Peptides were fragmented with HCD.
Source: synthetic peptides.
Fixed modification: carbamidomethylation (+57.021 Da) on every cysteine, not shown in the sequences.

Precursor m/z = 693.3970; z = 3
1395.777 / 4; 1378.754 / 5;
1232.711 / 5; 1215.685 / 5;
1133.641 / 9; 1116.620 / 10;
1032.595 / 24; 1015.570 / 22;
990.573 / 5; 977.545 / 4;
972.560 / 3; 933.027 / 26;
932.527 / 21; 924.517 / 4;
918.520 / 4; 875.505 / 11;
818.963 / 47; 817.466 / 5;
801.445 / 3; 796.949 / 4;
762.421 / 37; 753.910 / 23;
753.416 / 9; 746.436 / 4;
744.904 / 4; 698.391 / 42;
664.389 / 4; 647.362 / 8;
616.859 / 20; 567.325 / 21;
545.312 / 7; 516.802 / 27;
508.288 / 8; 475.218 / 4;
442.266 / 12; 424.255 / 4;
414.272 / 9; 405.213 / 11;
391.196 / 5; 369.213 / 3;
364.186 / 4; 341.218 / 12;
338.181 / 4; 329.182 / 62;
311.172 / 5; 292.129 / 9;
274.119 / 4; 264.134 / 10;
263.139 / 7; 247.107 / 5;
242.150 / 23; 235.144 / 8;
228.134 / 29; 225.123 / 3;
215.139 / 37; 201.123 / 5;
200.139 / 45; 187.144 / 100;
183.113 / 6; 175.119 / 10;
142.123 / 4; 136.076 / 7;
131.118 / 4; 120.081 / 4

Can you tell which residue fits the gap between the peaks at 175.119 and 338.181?
The gap is 163.062, which matches tyrosine (Y), residue mass 163.063.

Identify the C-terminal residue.
Arginine, R.

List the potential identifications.
TINILQYVTPTAVGIRYR
Conf.: confident

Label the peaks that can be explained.
175.119 -> y1, 338.181 -> y2, 664.389 -> y5, 1032.595 -> y9, 516.802 -> y9^2, 1133.641 -> y10, 567.325 -> y10^2, 1232.711 -> y11, 616.859 -> y11^2, 1395.777 -> y12, 698.391 -> y12^2, 762.421 -> y13^2, 818.963 -> y14^2, 875.505 -> y15^2, 932.527 -> y16^2, 215.139 -> b2, 329.182 -> b3, 442.266 -> b4, 647.362 -> y5-17, 746.436 -> y6-17, 817.466 -> y7-17, 918.520 -> y8-17, 1015.570 -> y9-17, 508.288 -> y9-17^2, 1116.620 -> y10-17, 1215.685 -> y11-17, 1378.754 -> y12-17, 753.416 -> y13-18^2, 753.910 -> y13-17^2, 311.172 -> b3-18, 424.255 -> b4-18, 187.144 -> a2, 414.272 -> a4, 183.113 -> int VT-18, 200.139 -> int IN-28, 201.123 -> int VT, 228.134 -> int IN, 235.144 -> int YV-28, 242.150 -> int LQ, 263.139 -> int YV, 264.134 -> int QY-28, 292.129 -> int QY, 341.218 -> int INI, 364.186 -> int YVT, 369.213 -> int PTAV, 391.196 -> int QYV, 405.213 -> int LQY, 136.076 -> immonium Y, 933.027 -> y16^2 M+1

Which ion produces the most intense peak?
The signal at m/z 187.144 corresponds to a2, namely the first 2 residues (TI), charge 1+, minus CO.

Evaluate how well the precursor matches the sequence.
Theoretical m/z 693.3967; mass error +0.4 ppm.

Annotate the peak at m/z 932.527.
The peak at m/z 932.527 is assigned to y16^2, which represents the last 16 residues (NILQYVTPTAVGIRYR), charge 2+.